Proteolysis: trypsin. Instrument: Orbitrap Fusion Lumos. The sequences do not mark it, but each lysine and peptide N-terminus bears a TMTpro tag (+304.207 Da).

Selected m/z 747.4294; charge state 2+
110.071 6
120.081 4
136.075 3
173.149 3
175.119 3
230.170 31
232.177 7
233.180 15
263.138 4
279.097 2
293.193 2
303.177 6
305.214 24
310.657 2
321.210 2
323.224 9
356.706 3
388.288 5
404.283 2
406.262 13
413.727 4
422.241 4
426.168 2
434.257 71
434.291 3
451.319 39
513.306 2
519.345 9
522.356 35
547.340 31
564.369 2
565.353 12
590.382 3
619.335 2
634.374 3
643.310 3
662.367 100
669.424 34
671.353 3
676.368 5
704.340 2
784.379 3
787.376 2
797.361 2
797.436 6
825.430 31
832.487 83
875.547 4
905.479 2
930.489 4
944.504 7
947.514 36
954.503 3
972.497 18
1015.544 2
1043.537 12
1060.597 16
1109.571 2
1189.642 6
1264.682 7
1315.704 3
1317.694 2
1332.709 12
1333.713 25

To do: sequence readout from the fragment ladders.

With a charge of 2+, the precursor at m/z 747.4294 amounts to 1492.844 Da as a neutral molecule.

y ions in order from the C-terminus, measured from water plus a proton (19.018):
y1 451.319: +432.301 = K(+304.21)
y2 522.356: +71.037 = A
y3 669.424: +147.068 = F
y4 832.487: +163.063 = Y
y5 947.514: +115.027 = maybe D
y6 1060.597: +113.083 = L/I
Spacing between the final y ion and MH+: 433.25 = E with the terminal +304.21

b ions, from the N-terminus, starting at a proton (1.007):
b1 434.257: +433.250 = E with the terminal +304.21
b2 547.340: +113.083 = L/I
b3 662.367: +115.027 = maybe D
b4 825.430: +163.063 = Y
b5 972.497: +147.067 = F
b6 1043.537: +71.040 = A
Subtracting water and the last b ion from MH+: 432.30 = K(+304.21)

Putting the steps together: EL[gap 115.027]YFAK. This is not a full sequence. Leu and Ile weigh the same, so both are written L.

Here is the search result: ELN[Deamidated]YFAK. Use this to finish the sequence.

N[Deamidated] accounts for the 115.027 gap (calc. 115.027).
Whole peptide: calculated 1492.842 Da, measured 1492.844.

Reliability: near certain
Ion assignments: 662.37 = b3, 832.49 = y4, 434.26 = b1, 451.32 = y1, 947.51 = y5, 522.36 = y2, 669.42 = y3, 547.34 = b2, 825.43 = b4, 305.21 = whole tag, 972.50 = b5, 1060.60 = y6, 406.26 = a1, 1043.54 = b6, 519.35 = a2, 944.50 = a5, 797.44 = a4, 120.08 = imm(F), 930.49 = y5-NH3, 634.37 = a3, 434.29 = y1-NH3, 136.08 = imm(Y), 1015.54 = a6, 426.17 = int. N[Deamidated]YF, 279.10 = int. N[Deamidated]Y